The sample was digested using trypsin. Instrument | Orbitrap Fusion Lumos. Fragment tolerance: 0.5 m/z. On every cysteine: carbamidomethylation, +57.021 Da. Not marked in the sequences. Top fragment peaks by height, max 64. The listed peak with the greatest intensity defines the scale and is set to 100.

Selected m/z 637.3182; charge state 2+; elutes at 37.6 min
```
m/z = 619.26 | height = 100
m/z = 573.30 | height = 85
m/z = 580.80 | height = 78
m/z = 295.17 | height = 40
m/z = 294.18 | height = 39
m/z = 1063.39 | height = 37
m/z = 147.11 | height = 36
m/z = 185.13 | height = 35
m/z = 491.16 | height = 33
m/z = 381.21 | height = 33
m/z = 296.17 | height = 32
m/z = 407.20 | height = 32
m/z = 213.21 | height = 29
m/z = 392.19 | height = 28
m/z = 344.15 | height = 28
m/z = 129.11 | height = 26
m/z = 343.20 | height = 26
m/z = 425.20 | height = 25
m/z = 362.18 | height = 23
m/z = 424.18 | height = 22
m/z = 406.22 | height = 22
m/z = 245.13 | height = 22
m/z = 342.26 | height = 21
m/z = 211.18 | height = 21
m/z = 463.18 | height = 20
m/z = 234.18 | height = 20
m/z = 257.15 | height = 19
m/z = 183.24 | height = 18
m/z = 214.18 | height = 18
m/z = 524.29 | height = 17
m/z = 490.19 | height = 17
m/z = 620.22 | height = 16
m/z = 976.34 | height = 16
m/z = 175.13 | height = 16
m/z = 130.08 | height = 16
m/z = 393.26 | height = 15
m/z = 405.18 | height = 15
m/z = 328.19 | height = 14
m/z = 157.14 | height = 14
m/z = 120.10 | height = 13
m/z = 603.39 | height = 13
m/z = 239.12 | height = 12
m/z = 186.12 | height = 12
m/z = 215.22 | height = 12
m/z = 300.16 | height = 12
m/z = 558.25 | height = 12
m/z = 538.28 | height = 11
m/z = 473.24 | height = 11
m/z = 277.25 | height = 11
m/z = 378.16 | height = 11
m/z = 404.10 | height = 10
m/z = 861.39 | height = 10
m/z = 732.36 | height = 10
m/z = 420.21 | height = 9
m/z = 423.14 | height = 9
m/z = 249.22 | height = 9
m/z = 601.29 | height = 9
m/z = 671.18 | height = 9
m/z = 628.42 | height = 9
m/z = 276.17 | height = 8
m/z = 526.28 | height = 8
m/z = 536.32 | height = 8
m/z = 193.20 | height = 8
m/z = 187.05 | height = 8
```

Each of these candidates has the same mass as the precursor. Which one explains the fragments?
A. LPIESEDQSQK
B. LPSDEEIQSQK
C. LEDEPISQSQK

B
Counting the matched b and y ions gives 6 for A, 11 for B and 4 for C.

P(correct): 0.99
Annotation:
mz,ion
147.11,y1+
362.18,y3+
490.19,y4+
603.39,y5+
732.36,y6+
861.39,y7+
976.34,y8+
1063.39,y9+
580.80,y10++
211.18,b2+
671.18,b6+
129.11,y1-H2O+
257.15,y2-H2O+
344.15,y3-H2O+
473.24,y4-NH3+
193.20,b2-H2O+
524.29,b5-H2O+
183.24,a2+
628.42,prec-H2O++